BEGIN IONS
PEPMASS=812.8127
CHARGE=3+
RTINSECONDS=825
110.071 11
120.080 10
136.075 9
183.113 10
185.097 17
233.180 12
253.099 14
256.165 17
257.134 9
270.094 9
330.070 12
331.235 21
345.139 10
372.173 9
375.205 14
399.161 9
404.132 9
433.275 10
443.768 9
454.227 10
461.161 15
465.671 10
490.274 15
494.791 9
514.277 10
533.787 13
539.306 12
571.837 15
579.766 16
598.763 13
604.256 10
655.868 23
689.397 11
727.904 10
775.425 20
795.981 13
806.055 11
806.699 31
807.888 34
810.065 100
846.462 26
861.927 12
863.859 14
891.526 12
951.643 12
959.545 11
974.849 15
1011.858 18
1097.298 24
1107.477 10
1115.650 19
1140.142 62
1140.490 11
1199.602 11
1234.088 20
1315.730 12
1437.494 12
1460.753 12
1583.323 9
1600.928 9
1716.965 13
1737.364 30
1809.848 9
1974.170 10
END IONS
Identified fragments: 120.080: immonium F, 433.275: b1, 490.274: y4, 775.425: b4, 795.981: y11++, 846.462: b5, 959.545: b6
Peptide matches:
- (+304.21)-QNLDALLNQLK(+304.21)SFPAR | 90%
PTMs: a TMTpro tag on the N-terminus and a TMTpro tag on K11; Molecular formula: C97[13C]14H184N26[15N]4O30; Calculated mass: 2435.4146 Da; Share of listed intensity explained: 10%; Bonds covered: 5 of 15; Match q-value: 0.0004; Protein: Cytoplasmic dynein 1 heavy chain 1 (DYNC1H1, Q14204); Neutral mass: 2435.416 Da; Order not fixed by the main ion series: N2-D4, L7-S12, F13-R16

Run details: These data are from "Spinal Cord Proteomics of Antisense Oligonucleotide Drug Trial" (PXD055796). The sample derives from Homo sapiens. Experimental condition: run type: fraction series; material: spinal cord tissue; extract: high-pH reversed-phase peptide fraction; fraction: 49. Proteolysis: trypsin. For these measurements the instrument was Orbitrap Astral and fragmentation was done by HCD.